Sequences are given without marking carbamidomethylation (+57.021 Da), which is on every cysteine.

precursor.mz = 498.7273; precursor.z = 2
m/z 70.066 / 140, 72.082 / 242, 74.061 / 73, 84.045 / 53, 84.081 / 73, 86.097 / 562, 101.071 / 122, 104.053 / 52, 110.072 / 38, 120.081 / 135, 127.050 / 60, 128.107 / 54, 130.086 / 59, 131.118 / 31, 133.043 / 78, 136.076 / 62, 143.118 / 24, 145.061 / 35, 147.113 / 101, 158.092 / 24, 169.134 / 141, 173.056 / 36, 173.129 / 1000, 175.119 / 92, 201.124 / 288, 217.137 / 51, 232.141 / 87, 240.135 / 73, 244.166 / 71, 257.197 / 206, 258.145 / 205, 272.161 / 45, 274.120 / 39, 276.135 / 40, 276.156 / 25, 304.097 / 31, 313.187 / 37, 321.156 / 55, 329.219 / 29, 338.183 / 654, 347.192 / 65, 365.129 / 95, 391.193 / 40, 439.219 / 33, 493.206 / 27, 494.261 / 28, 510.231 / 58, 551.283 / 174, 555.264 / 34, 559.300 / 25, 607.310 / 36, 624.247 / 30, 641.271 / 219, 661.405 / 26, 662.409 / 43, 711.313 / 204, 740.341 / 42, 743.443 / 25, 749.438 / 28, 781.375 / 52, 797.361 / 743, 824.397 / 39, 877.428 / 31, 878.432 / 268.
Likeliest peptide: GDLCGFAEK
Estimated confidence: 0.99
Elemental formula: C42H65N11O15S; Monoisotopic mass: 995.4382 Da; Precursor error: +1.8 ppm; Matched intensity: 26%; Bonds covered: 7 of 8; Observed mass: 995.440 Da; Residues whose order the peaks leave open: G1-D2
Assigned peaks: 86.097 is L/I immonium | 258.145 is a3 | 711.313 is y6 | 551.283 is y5 | 120.081 is F immonium | 147.113 is y1 | 365.129 is int. CGF | 133.043 is C(cam) immonium | 84.081 is K-NH3 immonium | 347.192 is y3 | 130.086 is y1-NH3 | 84.045 is E-H2O immonium | 276.135 is int. GFA | 824.397 is y7 | 173.056 is b2 | 145.061 is a2 | 494.261 is y4 | 276.156 is y2
Probably co-isolated: TVGVMGDYR, charge 2, m/z 499.24; its peaks: 175.119 is y1 | 201.124 is b2 | 338.183 is y2 | 510.231 is y4 | 641.271 is y5 | 740.341 is y6 | 797.361 is y7

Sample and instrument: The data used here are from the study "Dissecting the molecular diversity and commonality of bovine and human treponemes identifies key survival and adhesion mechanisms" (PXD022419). Sample conditions: organism: Treponema phagedenis; material: cell pellet. The digesting enzyme was trypsin. Measurements were performed with Q Exactive as the instrument.